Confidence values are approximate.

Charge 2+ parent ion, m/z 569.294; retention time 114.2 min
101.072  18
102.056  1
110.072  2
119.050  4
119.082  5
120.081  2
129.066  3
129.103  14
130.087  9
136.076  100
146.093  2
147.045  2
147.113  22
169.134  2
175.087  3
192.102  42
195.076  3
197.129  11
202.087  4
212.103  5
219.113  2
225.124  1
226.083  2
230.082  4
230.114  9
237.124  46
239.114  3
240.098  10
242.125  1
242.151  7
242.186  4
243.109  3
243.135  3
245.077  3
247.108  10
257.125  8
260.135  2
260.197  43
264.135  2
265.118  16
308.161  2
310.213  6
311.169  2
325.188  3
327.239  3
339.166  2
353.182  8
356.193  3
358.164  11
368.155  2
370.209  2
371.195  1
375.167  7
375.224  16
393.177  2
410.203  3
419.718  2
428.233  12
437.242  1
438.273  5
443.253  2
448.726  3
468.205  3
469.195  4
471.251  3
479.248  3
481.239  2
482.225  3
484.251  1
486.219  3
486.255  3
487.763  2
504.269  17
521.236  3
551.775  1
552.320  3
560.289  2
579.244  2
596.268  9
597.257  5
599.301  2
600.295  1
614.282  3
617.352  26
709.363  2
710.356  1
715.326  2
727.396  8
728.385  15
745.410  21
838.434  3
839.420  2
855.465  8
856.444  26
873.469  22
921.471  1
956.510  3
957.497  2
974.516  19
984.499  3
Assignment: YTQQLEDLK
Certainty: 99%
Modified residues: none | Molecular formula: C50H80N12O18 | Explained intensity: 73% | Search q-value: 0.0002 | Protein: Myosin-7 (MYH7, P12883) | Location: 1308-1316 | Taxon: Homo sapiens | Neutral mass: 1136.573 Da | Cleavage: one end was not made by the enzyme | Residues whose order the peaks leave open: none
Peak annotations: immonium Q 101.072 | immonium E 102.056 | y1-18 129.103 | y1-17 130.087 | immonium Y 136.076 | y1 147.113 | internal TQ-18 212.103 | internal LE-18 225.124 | internal TQ 230.114 | a2 237.124 | internal QL 242.151 | y2-18 242.186 | internal LE 243.135 | internal ED 245.077 | b2-18 247.108 | internal QQ 257.125 | y2 260.197 | b2 265.118 | internal QLE-18 353.182 | internal LED 358.164 | internal QQL 370.209 | internal QLE 371.195 | b3-18 375.167 | y3 375.224 | b3 393.177 | y7-18^2 428.233 | y7^2 437.242 | y8-17^2 479.248 | internal QLED 486.219 | y4-18 486.255 | y8^2 487.763 | y4 504.269 | b4 521.236 | precursor-18^2 560.289 | y5 617.352 | y6-18 727.396 | y6-17 728.385 | y6 745.410 | y7-18 855.465 | y7-17 856.444 | y7 873.469 | y8-18 956.510 | y8-17 957.497 | y8 974.516

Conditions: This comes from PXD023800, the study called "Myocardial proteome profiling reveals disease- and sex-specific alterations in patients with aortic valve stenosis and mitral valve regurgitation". The sample was prepared from Homo sapiens. Left ventricular myocardial biopsies from patients with aortic valve stenosis, mitral valve regurgitation and healthy donor hearts were profiled by label-free proteomics to find disease- and sex-specific protein changes. Individual samples were measured on an Orbitrap Fusion, and a pooled reference peptide mix from all groups was measured on a Q Exactive HF-X. Recorded for this sample: run type: pooled QC; method: Q Exactive HF-X, label-free data-dependent acquisition, unfractionated. Digestion enzyme: trypsin. Fragmented by HCD.